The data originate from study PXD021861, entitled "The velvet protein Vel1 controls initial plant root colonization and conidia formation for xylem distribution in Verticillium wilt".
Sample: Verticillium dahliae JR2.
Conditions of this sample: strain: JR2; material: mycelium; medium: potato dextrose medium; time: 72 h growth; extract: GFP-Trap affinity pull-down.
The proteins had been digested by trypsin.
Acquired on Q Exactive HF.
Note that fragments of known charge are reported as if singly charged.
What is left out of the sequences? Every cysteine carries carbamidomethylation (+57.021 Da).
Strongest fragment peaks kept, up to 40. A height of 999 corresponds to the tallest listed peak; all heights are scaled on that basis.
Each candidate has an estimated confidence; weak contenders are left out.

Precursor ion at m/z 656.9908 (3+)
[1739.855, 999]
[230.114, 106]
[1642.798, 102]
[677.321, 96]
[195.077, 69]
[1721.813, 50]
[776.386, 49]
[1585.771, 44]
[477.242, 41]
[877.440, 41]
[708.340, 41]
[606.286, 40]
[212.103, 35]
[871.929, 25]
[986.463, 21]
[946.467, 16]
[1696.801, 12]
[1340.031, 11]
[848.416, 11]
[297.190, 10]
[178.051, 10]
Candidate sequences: no reliable match
Precursor neutral mass: 1967.951 Da